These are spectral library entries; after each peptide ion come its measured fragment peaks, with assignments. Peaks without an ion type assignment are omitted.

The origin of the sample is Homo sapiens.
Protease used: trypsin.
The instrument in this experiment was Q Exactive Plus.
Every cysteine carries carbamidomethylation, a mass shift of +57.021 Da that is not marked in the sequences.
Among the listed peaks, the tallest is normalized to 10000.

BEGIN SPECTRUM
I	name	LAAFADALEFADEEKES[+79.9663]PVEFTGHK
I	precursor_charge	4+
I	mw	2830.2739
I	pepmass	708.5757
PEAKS
[120.08 10000] (immonium F)
[129.10 1604] (y1-H2O)
[141.07 235] (internal TG-H2O)
[147.11 585] (y1)
[157.13 4639] (a2)
[159.08 230] (internal TG)
[185.13 6128] (b2)
[187.07 856] (internal AD)
[191.12 3518] (internal AF-CO)
[195.09 509] (internal GH)
[219.11 2764] (internal AF)
[231.11 462] (internal FT-H2O)
[243.13 867] (internal LE)
[245.08 670] (internal DE)
[249.12 555] (internal FT)
[256.17 2086] (b3)
[258.11 1888] (internal ADA)
[284.17 899] (y2)
[290.15 1020] (internal AAF)
[300.16 754] (internal DAL)
[334.14 2194] (internal FAD)
[341.19 1146] (y3)
[350.67 453] (y6-H2O++)
[371.19 596] (internal ADAL)
[405.18 1337] (internal AFAD)
[424.22 522] (y4-H2O)
[442.24 1471] (y4)
[457.74 582] (y8++)
[463.18 485] (internal EFAD)
[571.29 1107] (b6-H2O)
[660.33 2272] (b7)
[700.34 908] (y6-H2O)
[718.35 3140] (y6)
[749.86 1019] (y13-H3PO4++)
[773.42 743] (b8)
[807.37 3062] (y14-H3PO4++)
[842.89 4248] (y15-H3PO4++)
[856.37 1475] (y14++)
[891.88 1406] (y15++)
[896.46 601] (y8-H2O)
[914.47 4758] (y8)
[916.43 3938] (y16-H3PO4++)
[965.42 2006] (y16++)
[980.95 2133] (y17-H3PO4++)
[983.49 1362] (y9-H3PO4)
[1020.94 959] (y17-H2O++)
[1037.49 1537] (y18-H3PO4++)
[1166.05 847] (y21-H3PO4++)
END SPECTRUM
How sure: 0.99

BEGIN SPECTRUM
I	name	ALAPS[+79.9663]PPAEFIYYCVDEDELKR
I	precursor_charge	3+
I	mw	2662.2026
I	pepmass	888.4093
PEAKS
[120.08 2006] (immonium F)
[133.04 544] (immonium C(cam))
[141.10 445] (internal AP-CO)
[157.13 2336] (a2)
[169.10 842] (internal AP)
[175.12 4294] (y1)
[185.13 2791] (b2)
[265.06 2042] (internal PS[+79.9663])
[282.18 347] (internal LAP)
[298.14 434] (internal PAE)
[416.29 524] (y3)
[445.21 661] (internal PAEF)
[502.26 462] (y8++)
[542.26 737] (internal PPAEF)
[545.34 1836] (y4)
[582.27 920] (y9++)
[660.36 791] (y5)
[663.80 2279] (y10++)
[745.34 1937] (y11++)
[789.41 3123] (y6)
[904.44 5181] (y7)
[1003.50 4375] (y8)
[1072.50 10000] (y17++)
[1163.53 6533] (y9)
[1326.59 5586] (y10)
[1489.65 7197] (y11)
[1749.80 1235] (y13)
END SPECTRUM
How sure: 0.99